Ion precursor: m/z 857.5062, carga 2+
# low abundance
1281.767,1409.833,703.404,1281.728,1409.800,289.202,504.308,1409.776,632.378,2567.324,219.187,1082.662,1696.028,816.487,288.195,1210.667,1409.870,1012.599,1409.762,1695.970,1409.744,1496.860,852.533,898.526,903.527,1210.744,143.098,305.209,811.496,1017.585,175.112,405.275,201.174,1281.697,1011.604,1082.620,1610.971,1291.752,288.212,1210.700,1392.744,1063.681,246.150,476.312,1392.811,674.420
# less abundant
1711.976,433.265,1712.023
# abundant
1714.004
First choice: [+304.2054]-QAQALSGGPLIQAR
Estimated probability: 90%
Not ruled out: -
PTMs: an iTRAQ 8-plex tag on the N-terminus; Elemental formula: C67[13C]7H128N23[15N]O22; Mass error: +8.1 ppm; Explained intensity: 15%; Measured neutral mass: 1712.998 Da; Order not shown by the fragments: G7-R14
Explained peaks:
- 405.275: a1
- 433.265: b1
- 476.312: a2
- 504.308: b2
- 632.378: b3
- 703.404: b4
- 816.487: b5
- 898.526: y9
- 903.527: b6
- 1011.604: y10
- 1082.620: y11
- 1210.667: b10-NH3
- 1210.700: y12
- 1281.728: y13

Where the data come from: Biological source: Arachis hypogaea. Recorded for this sample: run type: fraction series; material: shell; extract: high-pH reversed-phase peptide fraction; itraq channels: mixed treatment conditions. For digestion, trypsin was used. Data acquired on TripleTOF 5600.